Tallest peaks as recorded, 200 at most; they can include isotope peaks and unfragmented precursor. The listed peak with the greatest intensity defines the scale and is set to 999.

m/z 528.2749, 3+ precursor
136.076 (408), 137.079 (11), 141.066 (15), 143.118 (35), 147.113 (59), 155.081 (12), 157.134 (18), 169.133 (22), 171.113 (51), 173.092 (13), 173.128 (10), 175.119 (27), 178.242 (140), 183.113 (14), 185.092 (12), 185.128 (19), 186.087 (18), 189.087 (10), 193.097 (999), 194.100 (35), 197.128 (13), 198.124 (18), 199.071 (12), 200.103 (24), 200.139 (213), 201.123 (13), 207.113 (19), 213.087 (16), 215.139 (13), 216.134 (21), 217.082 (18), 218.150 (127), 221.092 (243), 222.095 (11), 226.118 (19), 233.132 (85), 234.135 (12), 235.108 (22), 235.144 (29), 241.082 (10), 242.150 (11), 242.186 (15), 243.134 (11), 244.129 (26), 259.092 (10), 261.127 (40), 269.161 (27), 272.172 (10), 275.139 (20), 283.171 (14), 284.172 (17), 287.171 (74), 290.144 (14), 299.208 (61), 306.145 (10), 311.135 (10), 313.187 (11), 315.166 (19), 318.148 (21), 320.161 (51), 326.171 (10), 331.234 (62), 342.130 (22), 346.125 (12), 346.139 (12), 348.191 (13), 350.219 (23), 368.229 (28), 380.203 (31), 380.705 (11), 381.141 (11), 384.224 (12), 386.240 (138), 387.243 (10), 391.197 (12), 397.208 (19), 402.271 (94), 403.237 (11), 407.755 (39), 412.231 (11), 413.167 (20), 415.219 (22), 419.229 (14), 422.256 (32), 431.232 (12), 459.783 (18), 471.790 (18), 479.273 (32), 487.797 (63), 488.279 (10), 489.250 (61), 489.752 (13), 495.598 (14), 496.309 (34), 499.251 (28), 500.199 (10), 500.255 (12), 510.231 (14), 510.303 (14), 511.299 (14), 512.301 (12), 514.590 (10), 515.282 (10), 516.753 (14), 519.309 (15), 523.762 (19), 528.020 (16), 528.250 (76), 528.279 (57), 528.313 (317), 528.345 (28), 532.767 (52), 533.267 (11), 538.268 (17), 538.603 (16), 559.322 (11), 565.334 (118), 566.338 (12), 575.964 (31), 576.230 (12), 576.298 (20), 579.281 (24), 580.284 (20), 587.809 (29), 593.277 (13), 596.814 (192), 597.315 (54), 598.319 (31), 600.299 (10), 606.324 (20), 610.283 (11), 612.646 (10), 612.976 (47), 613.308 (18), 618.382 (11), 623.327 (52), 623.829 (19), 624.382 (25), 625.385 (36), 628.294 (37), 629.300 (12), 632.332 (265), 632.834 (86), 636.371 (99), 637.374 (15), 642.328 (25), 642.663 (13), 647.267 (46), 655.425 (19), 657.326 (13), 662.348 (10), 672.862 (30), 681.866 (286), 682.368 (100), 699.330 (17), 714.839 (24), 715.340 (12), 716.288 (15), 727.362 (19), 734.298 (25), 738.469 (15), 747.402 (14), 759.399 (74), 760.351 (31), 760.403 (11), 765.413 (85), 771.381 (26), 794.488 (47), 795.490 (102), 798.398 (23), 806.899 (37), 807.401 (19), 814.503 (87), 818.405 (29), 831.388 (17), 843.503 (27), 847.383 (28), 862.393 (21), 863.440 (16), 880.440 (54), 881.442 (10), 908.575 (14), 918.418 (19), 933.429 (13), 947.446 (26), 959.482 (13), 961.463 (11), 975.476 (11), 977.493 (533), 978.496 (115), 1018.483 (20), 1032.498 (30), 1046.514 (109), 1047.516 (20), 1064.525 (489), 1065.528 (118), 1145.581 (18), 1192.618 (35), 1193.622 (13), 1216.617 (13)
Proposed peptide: GYVAKSPDEAYAIAK, 99%
Mods: none | Bonds covered: 13 of 14 | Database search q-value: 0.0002 | Organism: Homo sapiens | Neutral mass: 1581.803 Da | Order taken from the database: G1-Y2
Fragment ions: 147.11 is y1, 218.15 is y2, 331.23 is y3, 402.27 is y4, 565.33 is y5, 283.17 is y5²⁺, 636.37 is y6, 765.41 is y7, 880.44 is y8, 977.49 is y9, 489.25 is y9²⁺, 1064.53 is y10, 532.77 is y10²⁺, 1192.62 is y11, 596.81 is y11²⁺, 632.33 is y12²⁺, 681.87 is y13²⁺, 221.09 is b2, 320.16 is b3, 391.20 is b4, 606.32 is b6, 818.41 is b8, 947.45 is b9, 1018.48 is b10, 200.14 is y2-H2O, 201.12 is y2-NH3, 747.40 is y7-H2O, 959.48 is y9-H2O, 1046.51 is y10-H2O, 523.76 is y10-H2O²⁺, 587.81 is y11-H2O²⁺, 623.33 is y12-H2O²⁺, 672.86 is y13-H2O²⁺, 193.10 is a2, 528.28 is precursor³⁺, 143.12 is internal-VA-CO, 157.13 is internal-AI-CO, 171.11 is internal-VA, 185.09 is internal-SP, 185.13 is internal-AI, 198.12 is internal-KS-H2O, 207.11 is internal-AY-CO, 213.09 is internal-PD, 216.13 is internal-KS, 235.11 is internal-AY, 269.16 is internal-AKS-H2O, 287.17 is internal-AKS, 299.21 is internal-VAK, 306.15 is internal-AYA, 313.19 is internal-KSP, 342.13 is internal-PDE, 348.19 is internal-YAI, 384.22 is internal-AKSP, 386.24 is internal-VAKS, 413.17 is internal-PDEA, 419.23 is internal-AYAI, 576.23 is internal-PDEAY, 647.27 is internal-PDEAYA, 136.08 is imm. Y, 137.08 is imm. Y M+1, 194.10 is a2 M+1, 222.10 is b2 M+1, 387.24 is internal-VAKS M+1, 489.75 is y9²⁺ M+1, 533.27 is y10²⁺ M+1, 566.34 is y5 M+1, 597.32 is y11²⁺ M+1, 623.83 is y12-H2O²⁺ M+1, 632.83 is y12²⁺ M+1, 637.37 is y6 M+1, 682.37 is y13²⁺ M+1, 881.44 is y8 M+1, 978.50 is y9 M+1, 1047.52 is y10-H2O M+1, 1065.53 is y10 M+1, 1193.62 is y11 M+1
Likely co-fragmented peptide: M[Oxidation]LGILVQHK (2+), giving 261.13 is b2, 284.17 is y2, 318.15 is b3, 412.23 is y3, 431.23 is b4, 511.30 is y4, 624.38 is y5, 794.49 is y7

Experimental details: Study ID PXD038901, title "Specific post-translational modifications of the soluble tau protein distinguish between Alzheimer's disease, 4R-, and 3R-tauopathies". Species: Homo sapiens. Sample details: material: post mortem brain cortex. Protein cleavage by trypsin. Acquisition: HCD on Orbitrap Fusion Lumos.